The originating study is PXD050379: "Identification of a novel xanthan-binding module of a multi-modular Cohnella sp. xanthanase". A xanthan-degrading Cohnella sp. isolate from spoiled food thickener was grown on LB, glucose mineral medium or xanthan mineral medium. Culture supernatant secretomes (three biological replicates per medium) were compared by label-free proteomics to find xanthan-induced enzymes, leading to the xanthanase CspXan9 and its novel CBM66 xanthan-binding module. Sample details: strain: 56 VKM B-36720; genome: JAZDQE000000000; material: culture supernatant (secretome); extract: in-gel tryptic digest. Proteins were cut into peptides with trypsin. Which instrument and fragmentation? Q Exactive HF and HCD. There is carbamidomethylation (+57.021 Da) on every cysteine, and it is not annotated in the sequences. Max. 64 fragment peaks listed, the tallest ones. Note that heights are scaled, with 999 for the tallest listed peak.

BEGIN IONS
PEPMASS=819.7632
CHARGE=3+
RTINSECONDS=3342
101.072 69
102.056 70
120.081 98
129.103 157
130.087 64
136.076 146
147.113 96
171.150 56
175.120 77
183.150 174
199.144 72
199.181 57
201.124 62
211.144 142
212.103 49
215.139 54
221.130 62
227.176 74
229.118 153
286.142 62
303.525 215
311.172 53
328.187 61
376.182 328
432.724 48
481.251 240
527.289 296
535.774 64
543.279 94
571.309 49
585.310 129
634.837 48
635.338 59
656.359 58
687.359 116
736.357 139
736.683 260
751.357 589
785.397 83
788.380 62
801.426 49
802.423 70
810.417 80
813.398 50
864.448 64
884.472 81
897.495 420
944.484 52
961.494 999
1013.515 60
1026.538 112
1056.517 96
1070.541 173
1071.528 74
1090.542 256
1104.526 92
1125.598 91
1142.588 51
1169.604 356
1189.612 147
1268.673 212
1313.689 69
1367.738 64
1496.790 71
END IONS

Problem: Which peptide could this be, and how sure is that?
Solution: AKEDVIEVEGVVVEPLPNAM(+15.99)FR
Probability: 99%

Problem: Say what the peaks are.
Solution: y8 at 961.494, y6 at 751.357, y8-CH4SO at 897.495, b11 at 1169.604, y6^2 at 376.182, y9 at 1090.542, y8^2 at 481.251, b12 at 1268.673, internal-PL-CO at 183.150, b10 at 1070.541, internal-EV at 229.118, y10 at 1189.612, internal-PL at 211.144, b11^2 at 585.310, y6-CH4SO at 687.359, y9-CH4SO at 1026.538, immonium F at 120.081, b5 at 543.279, b7 at 785.397, b8 at 884.472, y1 at 175.120, internal-VV at 199.144, b14 at 1496.790, immonium E at 102.056, b13 at 1367.738, y7 at 864.448, b10^2 at 535.774, internal-EV-CO at 201.124, internal-VEG at 286.142, internal-DVI at 328.187, b9 at 1013.515, b12^2 iso1 at 635.338, b6 at 656.359, internal-VV-CO at 171.150, b3-H2O at 311.172, y8-NH3 at 944.484, internal-PN at 212.103, y7^2 at 432.724, b12^2 at 634.837

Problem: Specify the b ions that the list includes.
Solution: b5, b6, b7, b8, b9, b10, b11, b12, b13 and b14.

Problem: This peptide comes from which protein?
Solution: Translation initiation factor IF-1 (infA, A0ABT6T9C3, Cohnella hashimotonis), residues 2 to 23.

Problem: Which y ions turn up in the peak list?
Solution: y1, y6, y7, y8, y9 and y10.

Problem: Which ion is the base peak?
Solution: m/z 961.494 corresponds to y8, i.e. the last 8 residues (PLPNAMFR), charge 1+.